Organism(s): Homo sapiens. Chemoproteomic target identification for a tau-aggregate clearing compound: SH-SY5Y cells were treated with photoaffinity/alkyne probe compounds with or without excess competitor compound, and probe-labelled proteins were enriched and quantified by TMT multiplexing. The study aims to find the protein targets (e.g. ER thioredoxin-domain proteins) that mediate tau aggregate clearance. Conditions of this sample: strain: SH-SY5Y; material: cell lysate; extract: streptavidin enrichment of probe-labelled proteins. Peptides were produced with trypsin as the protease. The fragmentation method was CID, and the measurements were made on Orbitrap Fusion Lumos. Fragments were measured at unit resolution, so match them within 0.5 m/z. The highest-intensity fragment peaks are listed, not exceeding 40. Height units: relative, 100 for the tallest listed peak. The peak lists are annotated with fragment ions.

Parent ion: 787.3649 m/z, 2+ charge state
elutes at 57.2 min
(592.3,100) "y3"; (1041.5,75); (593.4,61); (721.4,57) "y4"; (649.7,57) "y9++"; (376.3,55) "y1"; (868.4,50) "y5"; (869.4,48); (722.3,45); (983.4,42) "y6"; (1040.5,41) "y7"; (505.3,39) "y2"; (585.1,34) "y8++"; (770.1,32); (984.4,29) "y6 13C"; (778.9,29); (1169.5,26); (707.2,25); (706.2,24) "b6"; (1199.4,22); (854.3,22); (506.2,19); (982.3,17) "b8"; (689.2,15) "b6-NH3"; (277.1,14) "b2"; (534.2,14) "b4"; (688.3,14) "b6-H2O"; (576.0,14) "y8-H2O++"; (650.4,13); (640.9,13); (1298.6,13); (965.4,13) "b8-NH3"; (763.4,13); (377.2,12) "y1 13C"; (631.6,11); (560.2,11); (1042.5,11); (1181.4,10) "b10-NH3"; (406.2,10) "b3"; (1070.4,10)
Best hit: FEEQGDFESEK(tmt)
Confidence in the match: very strong
Modifications: a TMT 6/10/11-plex tag on K11; Calculated monoisotopic mass: 1572.7147 Da; Error: +0.4 ppm; Matched intensity: 57%; Bonds covered: 9 of 10; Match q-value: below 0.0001; Protein's organism: Homo sapiens; Order taken from the database: F1-E2